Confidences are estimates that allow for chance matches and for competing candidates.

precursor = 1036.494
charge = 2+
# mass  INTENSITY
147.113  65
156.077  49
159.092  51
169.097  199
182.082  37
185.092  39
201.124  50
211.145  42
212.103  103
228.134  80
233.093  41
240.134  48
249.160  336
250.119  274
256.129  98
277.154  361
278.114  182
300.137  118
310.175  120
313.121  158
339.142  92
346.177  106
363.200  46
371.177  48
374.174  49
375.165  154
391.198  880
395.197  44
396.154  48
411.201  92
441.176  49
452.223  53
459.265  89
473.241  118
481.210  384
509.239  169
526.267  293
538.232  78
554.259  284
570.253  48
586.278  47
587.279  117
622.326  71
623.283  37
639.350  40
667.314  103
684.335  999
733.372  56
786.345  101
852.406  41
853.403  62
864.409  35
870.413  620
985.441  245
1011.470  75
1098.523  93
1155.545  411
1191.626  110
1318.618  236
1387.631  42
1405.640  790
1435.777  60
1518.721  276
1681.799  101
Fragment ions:
m/z 147.113: y1
m/z 310.175: y2
m/z 473.241: y3
m/z 587.279: y4
m/z 684.335: y5
m/z 870.413: y6
m/z 985.441: y7
m/z 1098.523: y8
m/z 1155.545: y9
m/z 1318.618: y10
m/z 1405.640: y11
m/z 1518.721: y12
m/z 1681.799: y13
m/z 277.154: b2
m/z 391.198: b3
m/z 554.259: b4
m/z 570.253: y4-NH3
m/z 667.314: y5-NH3
m/z 1387.631: y11-H2O
m/z 374.174: b3-NH3
m/z 249.160: a2
m/z 363.200: a3
m/z 526.267: a4
m/z 201.124: internal-IS
m/z 212.103: internal-PN
m/z 228.134: internal-LN
m/z 250.119: internal-NY-CO
m/z 278.114: internal-NY
m/z 375.165: internal-PNY
m/z 441.176: internal-NYY
m/z 538.232: internal-PNYY
m/z 159.092: imm. W
First choice: YLNYISYGIDWPNYYK, 0.99
Molecular formula: C102H134N20O27
Share of listed intensity explained: 74%
Bond coverage: 14 of 15
Source protein: Beta-hexosaminidase (NEMVEDRAFT_v1g237718, A7RET7)
Species: Nematostella vectensis
Neutral mass: 2070.973 Da
Order not fixed by the main ion series: Y1-L2

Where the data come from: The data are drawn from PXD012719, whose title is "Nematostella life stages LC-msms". Biological source: Nematostella vectensis. Peptides were generated by digestion with trypsin. MS instrument: Q Exactive. The peak lists were processed by MaxQuant, which moves fragments of known charge to their 1+ m/z.